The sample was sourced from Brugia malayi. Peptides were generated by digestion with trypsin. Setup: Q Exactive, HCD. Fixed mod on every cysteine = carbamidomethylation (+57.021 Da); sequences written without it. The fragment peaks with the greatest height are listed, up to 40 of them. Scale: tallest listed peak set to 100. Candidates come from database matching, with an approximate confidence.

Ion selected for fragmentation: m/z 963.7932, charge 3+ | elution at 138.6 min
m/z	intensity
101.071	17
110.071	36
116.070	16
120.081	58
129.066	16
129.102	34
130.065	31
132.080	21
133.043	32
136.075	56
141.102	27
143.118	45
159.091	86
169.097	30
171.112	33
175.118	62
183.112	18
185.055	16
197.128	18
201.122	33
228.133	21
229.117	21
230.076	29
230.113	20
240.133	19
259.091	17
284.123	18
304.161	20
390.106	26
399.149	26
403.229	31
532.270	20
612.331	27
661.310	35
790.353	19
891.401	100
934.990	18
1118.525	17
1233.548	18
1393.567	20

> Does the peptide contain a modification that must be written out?
Nope.

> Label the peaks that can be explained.
175.118  y1 +R
304.161  y2 +E
403.229  y3 +V
532.270  y4 +E
661.310  y5 +E
790.353  y6 +E
891.401  y7 +T
1118.525  y9 +NI
1233.548  y10 +D
1393.567  y11 +C
171.112  b2 +AV
612.331  b6
143.118  a2
201.122  int ID-CO
228.133  int NI
229.117  int ID
230.076  int DN
230.113  int TQ
259.091  int EE
390.106  int CDN
101.071  Q immonium
133.043  C(cam) immonium
159.091  W immonium

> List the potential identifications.
AVVDNITQQWIDLCDNITEEEVER
Posterior probability: 0.99

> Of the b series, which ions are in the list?
b2 and b6.